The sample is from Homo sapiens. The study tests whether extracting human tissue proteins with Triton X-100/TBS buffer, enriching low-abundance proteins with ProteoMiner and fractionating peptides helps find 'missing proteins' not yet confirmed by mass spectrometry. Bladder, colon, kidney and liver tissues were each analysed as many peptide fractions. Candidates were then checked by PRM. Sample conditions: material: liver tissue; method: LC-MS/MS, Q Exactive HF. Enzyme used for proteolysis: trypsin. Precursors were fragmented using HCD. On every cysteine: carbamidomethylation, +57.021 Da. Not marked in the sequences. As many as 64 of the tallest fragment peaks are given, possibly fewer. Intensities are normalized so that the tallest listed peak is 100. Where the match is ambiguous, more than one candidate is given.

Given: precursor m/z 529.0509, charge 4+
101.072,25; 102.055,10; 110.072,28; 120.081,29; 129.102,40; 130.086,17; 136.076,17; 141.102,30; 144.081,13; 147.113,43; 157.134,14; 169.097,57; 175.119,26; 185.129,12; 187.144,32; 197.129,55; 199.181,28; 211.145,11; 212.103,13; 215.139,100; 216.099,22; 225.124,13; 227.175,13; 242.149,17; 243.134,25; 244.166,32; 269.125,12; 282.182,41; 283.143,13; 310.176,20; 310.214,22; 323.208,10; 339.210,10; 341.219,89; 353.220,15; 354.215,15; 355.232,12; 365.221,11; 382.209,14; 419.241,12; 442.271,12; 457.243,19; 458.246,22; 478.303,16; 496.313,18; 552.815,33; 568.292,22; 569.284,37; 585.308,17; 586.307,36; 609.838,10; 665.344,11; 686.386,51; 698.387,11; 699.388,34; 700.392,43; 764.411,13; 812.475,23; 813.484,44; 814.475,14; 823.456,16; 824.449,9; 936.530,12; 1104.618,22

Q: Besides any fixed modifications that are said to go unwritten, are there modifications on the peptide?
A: None.

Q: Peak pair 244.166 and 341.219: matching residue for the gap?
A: Between the peaks lies a gap of 97.053, matching proline (P), for which the residue mass is 97.053.

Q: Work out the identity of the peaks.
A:
147.11: y(1)
244.17: y(2)
341.22: y(3)
442.27: y(4)
686.39: y(6)
936.53: y(8)
1104.62: y(10)
552.82: y(10)++
609.84: y(11)++
215.14: b(2)
496.31: b(5)
129.10: y(1)-H2O
130.09: y(1)-NH3
323.21: y(3)-H2O
197.13: b(2)-H2O
310.21: b(3)-H2O
478.30: b(5)-H2O
187.14: a(2)
141.10: int PA-CO
157.13: int AL-CO
169.10: int PA
185.13: int AL
211.15: int IP
212.10: int NP
216.10: int SQ
282.18: int IPA
283.14: int NPA
353.22: int PALA
419.24: int PAIH
101.07: imm(Q)
110.07: imm(H)
120.08: imm(F)

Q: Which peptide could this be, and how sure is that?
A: ITIPALASQNPAIHPFTPPK
Certainty: secure
Runners-up: none close

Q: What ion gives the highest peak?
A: The peak at m/z 215.139 is assigned to b(2), which represents the first 2 residues (IT), charge 1+.

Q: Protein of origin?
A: APOBEC1 complementation factor (A1CF, Q9NQ94), residues 483 to 502.